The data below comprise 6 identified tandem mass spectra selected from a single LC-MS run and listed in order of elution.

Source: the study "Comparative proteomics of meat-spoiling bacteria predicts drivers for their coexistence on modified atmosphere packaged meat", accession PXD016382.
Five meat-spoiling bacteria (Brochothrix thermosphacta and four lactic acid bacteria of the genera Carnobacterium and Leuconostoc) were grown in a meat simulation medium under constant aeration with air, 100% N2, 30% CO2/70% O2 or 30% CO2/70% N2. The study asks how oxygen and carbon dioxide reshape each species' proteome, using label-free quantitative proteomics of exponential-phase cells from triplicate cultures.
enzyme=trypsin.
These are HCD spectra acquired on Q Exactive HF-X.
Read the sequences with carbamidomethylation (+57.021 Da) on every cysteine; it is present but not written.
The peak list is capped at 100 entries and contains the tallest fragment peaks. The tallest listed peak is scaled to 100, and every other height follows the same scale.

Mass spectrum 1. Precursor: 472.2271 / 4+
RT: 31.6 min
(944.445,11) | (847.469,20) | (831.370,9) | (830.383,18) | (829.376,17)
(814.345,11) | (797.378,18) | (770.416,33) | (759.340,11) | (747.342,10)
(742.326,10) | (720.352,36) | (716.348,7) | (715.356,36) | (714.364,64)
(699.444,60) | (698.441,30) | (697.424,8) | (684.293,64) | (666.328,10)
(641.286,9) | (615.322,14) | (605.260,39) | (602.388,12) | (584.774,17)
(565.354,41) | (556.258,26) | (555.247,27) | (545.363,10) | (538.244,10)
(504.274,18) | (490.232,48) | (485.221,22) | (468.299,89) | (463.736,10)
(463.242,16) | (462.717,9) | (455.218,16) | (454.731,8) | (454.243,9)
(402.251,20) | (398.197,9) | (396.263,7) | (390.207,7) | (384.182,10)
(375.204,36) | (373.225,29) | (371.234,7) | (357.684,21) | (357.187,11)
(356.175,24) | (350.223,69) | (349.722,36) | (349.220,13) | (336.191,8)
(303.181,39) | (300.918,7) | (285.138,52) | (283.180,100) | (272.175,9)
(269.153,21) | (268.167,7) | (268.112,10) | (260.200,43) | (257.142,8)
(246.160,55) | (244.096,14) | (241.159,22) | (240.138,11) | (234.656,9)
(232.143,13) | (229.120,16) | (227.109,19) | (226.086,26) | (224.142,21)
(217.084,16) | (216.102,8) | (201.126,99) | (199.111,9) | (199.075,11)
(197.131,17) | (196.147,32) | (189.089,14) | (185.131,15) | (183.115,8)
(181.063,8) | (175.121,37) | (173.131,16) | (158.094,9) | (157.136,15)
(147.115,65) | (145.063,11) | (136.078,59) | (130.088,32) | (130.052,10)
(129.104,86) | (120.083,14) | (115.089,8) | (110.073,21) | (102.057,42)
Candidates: {"FHAEAEEKPELDDEAR": "very strong"}
Calculated monoisotopic mass: 1884.8490 Da
Share of listed intensity explained: 23%
Identified fragments:
imm. E 102.057
imm. H 110.073
imm. F 120.083
y1-NH3 158.094
y1 175.121
y2 246.160
a2 257.142
b2 285.138
b3 356.175
y3 375.204
internal PELD 455.218
b8-H2O^2 462.717
b4 485.221
y4 490.232
b5-H2O 538.244
b5 556.258
b10^2 584.774
y5 605.260
b13-H2O^2 747.342
b7 814.345
y7-H2O 829.376
y7-H2O iso1 830.383
y8 944.445

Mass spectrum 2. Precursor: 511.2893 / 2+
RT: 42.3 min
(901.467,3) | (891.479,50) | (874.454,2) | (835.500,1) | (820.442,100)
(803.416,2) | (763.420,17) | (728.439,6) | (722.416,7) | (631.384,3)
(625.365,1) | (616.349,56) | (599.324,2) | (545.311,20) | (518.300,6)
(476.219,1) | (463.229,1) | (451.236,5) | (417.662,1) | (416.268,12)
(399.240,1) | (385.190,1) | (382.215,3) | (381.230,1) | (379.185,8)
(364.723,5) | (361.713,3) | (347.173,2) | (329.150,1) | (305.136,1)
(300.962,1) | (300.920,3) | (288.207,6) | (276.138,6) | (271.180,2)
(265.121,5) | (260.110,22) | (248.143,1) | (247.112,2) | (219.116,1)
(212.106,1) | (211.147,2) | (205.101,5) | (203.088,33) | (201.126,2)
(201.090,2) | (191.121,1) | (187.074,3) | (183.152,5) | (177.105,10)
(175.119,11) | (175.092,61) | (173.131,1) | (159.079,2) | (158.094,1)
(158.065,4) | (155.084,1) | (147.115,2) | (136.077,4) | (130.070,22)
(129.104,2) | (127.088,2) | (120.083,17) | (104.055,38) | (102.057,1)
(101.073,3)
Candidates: {"GEIPTYTLK": "strong"}
Calculated monoisotopic mass: 1020.5492 Da
Share of listed intensity explained: 4%
Identified fragments:
imm. E 102.057
y1-H2O 129.104
imm. Y 136.077
y1 147.115
a2 159.079
b2 187.074
y6^2 361.713
y5 625.365
y6 722.416
y7 835.500
Probably mixed in: MAGFAEQLR (2+), giving b2 203.088, b3 260.110, y2 288.207, y3 416.268, y4 545.311, y5 616.349, y6 763.420, y7 820.442, y8 891.479

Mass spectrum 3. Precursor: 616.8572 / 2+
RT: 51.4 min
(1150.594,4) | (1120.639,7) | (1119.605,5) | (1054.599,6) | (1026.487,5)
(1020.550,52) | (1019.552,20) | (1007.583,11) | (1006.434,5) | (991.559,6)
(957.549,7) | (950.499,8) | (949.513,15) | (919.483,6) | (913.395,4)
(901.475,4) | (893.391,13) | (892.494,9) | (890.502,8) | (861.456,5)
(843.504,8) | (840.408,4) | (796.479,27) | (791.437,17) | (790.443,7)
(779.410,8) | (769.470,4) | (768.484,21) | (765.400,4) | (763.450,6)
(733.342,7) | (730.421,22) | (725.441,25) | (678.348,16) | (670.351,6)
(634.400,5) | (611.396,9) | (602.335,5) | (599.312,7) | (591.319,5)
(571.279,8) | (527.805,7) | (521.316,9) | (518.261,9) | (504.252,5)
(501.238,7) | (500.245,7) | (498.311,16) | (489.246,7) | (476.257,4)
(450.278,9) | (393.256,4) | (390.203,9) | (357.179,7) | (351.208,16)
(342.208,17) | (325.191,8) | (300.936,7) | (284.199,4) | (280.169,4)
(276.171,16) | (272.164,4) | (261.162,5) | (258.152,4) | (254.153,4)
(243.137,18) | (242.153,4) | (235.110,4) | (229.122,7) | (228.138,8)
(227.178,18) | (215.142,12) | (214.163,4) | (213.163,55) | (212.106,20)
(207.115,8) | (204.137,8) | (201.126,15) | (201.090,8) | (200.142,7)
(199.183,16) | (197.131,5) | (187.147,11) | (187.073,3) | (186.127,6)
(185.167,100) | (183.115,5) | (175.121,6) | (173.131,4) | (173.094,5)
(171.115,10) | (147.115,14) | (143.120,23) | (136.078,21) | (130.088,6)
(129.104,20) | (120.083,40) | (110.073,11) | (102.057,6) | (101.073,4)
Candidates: {"IVAGEELAVFGK": "very strong"}
Calculated monoisotopic mass: 1231.6812 Da
Share of listed intensity explained: 36%
Identified fragments:
imm. E 102.057
imm. F 120.083
y1-H2O 129.104
y1-NH3 130.088
y1 147.115
a2 185.167
y2-H2O 186.127
y2 204.137
b2 213.163
internal VAG 228.138
b3 284.199
y3 351.208
internal VAGE 357.179
y4 450.278
y5 521.316
b6 599.312
y6 634.400
y7 763.450
y8 892.494
y9 949.513
y10 1020.550

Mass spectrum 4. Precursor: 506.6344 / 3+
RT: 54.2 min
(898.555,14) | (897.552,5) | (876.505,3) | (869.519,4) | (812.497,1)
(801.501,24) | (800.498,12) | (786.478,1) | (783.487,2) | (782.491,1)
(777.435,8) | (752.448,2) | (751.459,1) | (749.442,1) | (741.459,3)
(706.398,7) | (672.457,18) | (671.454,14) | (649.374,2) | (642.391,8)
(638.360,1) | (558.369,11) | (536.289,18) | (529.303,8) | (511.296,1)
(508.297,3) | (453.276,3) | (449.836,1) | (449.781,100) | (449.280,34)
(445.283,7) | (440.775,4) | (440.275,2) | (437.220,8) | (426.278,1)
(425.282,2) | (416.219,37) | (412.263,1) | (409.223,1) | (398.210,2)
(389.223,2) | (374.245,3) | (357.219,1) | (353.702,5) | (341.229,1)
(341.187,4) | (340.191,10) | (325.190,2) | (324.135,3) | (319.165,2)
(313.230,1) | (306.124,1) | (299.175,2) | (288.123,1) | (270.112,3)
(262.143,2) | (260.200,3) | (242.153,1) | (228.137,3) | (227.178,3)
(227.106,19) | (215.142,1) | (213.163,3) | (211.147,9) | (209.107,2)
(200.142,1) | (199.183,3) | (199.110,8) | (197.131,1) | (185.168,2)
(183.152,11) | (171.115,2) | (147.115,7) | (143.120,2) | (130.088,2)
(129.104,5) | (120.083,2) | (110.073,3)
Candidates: {"HADLVIGAVLIPGDK": "very strong"}
Calculated monoisotopic mass: 1516.8613 Da
Share of listed intensity explained: 31%
Identified fragments:
imm. H 110.073
y1-H2O 129.104
y1-NH3 130.088
y1 147.115
b2 209.107
internal GAV 228.137
internal IGA 242.153
y2 262.143
internal PGD 270.112
b3-H2O 306.124
y3 319.165
b3 324.135
b6^2 325.190
b7^2 353.702
b8^2 389.223
y4-H2O 398.210
a4 409.223
y4 416.219
b4 437.220
a5 508.297
y5-H2O 511.296
y5 529.303
b5 536.289
y6 642.391
b6 649.374
b7 706.398
y7 741.459
a8 749.442
b8 777.435
y8 812.497
y9 869.519
b9 876.505
Probably mixed in: LPEILANLK (2+), giving b2 211.147, y2 260.200, b3 340.191, y3 374.245, y4 445.283, b4 453.276, y5 558.369, y6 671.454, y7 800.498, y8 897.552

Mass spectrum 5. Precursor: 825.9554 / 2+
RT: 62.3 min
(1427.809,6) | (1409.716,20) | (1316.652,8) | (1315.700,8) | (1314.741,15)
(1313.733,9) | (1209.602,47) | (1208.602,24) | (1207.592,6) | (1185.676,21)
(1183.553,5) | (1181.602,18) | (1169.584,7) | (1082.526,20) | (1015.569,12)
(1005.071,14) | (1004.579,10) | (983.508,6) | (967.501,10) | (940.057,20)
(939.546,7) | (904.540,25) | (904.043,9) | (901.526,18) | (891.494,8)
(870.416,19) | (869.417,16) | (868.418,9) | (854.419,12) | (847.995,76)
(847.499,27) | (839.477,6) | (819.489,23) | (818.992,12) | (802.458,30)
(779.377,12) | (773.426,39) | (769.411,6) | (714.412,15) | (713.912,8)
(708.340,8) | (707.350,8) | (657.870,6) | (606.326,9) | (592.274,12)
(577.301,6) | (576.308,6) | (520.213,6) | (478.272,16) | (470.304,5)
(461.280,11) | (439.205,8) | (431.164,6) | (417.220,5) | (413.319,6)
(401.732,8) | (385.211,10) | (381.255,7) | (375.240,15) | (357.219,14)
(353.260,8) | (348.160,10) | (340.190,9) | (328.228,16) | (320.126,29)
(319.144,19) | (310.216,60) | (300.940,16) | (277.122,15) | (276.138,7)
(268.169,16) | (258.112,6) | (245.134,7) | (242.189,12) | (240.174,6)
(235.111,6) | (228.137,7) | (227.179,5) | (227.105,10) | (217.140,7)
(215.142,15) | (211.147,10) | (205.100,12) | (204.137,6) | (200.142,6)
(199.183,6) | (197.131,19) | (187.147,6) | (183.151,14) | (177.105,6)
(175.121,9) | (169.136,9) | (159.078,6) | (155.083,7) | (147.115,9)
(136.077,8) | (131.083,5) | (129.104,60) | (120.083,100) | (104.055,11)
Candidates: {"LKDIVDLFMDSGLGK": "very strong"}
Calculated monoisotopic mass: 1649.8698 Da
Share of listed intensity explained: 24%
Identified fragments:
imm. M 104.055
imm. F 120.083
y1-H2O 129.104
y1 147.115
y2 204.137
internal GLG 228.137
b2 242.189
b3-NH3 340.190
b3 357.219
y5 461.280
b4 470.304
y6 576.308
y7 707.350
y14^2 769.411
y8 854.419
y9 967.501
y10 1082.526
y11 1181.602
y13 1409.716

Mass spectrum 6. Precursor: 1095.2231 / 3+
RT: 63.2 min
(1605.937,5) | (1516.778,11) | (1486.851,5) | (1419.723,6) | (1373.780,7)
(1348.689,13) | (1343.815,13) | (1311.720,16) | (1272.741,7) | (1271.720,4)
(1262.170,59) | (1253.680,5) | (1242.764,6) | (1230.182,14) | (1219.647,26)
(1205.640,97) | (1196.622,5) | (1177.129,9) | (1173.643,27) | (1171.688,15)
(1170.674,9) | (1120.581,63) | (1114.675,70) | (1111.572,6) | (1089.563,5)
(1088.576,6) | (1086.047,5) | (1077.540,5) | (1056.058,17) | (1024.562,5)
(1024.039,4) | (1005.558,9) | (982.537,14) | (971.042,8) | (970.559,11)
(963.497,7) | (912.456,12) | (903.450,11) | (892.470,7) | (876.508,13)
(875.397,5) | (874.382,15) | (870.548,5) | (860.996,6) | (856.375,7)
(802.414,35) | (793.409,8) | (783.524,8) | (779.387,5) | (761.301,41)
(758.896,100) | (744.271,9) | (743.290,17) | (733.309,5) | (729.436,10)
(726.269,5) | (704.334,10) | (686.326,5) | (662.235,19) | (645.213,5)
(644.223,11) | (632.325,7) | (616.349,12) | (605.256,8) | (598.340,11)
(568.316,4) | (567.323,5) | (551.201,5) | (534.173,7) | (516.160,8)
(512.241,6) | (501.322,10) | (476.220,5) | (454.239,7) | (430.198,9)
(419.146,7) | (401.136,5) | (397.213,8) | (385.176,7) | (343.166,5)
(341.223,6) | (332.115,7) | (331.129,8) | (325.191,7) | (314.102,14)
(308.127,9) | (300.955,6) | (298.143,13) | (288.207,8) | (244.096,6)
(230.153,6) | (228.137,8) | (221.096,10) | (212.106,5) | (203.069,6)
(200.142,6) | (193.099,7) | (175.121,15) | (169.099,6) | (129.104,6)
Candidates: {"DSESDQVIGLEM[Oxidation]GADDYVTKPFSPLTLIAR": "very strong"}
Calculated monoisotopic mass: 3282.5966 Da
Share of listed intensity explained: 54%
Identified fragments:
y1 175.121
internal QV-CO 200.142
b2 203.069
internal QV 228.137
internal TK 230.153
internal DQ 244.096
b3-H2O 314.102
internal SDQ 331.129
b3 332.115
internal QVI 341.223
internal DQV 343.166
b4-H2O 401.136
b4 419.146
internal SDQV 430.198
b5-H2O 516.160
b5 534.173
b6-H2O 644.223
b6-NH3 645.213
b6 662.235
a7 733.309
b7-H2O 743.290
b7-NH3 744.271
b7 761.301
y7 783.524
b8-H2O 856.375
y15^2 860.996
y8 870.548
b8 874.382
y18^2 982.537
y19^2 1056.058
y20-CH4SO^2 1088.576
precursor-NH3^3 1089.563
y20-H2O^2 1111.572
y10 1114.675
y20^2 1120.581
y21^2 1177.129
y22-H2O^2 1196.622
y22^2 1205.640
y23-CH4SO^2 1230.182
y11 1242.764
y23-NH3^2 1253.680
y23^2 1262.170
y24^2 1311.720
y12 1343.815
y14 1605.937